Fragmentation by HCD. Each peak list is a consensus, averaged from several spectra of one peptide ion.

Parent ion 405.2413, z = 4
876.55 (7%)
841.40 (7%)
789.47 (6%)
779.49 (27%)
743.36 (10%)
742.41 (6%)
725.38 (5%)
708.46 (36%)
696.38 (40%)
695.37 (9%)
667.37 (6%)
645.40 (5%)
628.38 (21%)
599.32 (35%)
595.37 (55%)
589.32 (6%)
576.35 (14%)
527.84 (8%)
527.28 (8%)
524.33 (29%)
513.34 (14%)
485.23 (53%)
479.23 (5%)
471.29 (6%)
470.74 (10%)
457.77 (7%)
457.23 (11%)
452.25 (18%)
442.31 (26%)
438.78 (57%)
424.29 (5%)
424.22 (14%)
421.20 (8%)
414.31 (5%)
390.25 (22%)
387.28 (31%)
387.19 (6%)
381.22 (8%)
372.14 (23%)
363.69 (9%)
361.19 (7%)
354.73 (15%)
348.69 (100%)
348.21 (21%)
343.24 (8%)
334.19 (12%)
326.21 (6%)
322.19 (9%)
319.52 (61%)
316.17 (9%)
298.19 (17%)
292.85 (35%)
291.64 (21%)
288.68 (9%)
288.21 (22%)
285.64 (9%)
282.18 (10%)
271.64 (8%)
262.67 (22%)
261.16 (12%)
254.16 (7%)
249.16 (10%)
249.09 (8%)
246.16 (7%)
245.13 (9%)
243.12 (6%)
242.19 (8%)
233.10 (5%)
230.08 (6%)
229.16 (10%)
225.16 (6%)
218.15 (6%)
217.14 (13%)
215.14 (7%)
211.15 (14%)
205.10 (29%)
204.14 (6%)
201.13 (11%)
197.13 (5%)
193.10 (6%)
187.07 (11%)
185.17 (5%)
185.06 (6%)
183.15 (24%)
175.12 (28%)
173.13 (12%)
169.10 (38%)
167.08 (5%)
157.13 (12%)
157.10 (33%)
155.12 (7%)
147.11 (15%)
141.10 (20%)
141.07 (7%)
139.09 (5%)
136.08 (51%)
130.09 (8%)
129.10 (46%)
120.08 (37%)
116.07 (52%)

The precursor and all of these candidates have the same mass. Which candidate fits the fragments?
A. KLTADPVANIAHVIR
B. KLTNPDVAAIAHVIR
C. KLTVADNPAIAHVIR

Answer: C
Tally of matched b and y ions: 11 for A, 13 for B and 20 for C.

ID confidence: 0.99
Fragment matches: y(8)^2 438.78; y(5) 595.37; y(6) 708.46; y(8)^3 292.85; y(3) 387.28; y(4) 524.33; y(1) 175.12; y(7) 779.49; b(4) 442.31; y(2) 288.21; y(7)^2 390.25; y(4)^2 262.67; b(6) 628.38; y(5)^2 298.19; y(6)^2 354.73; b(5) 513.34; PAI internal 282.18; IAH internal 322.19; b(2) 242.19; b(3) 343.24; y(8) 876.55; b(3)-NH3 326.21; TVAD internal 387.19; b(7) 742.41; b(2)-NH3 225.16; a(4) 414.31; b(7)-NH3 725.38; b(4)-H2O 424.29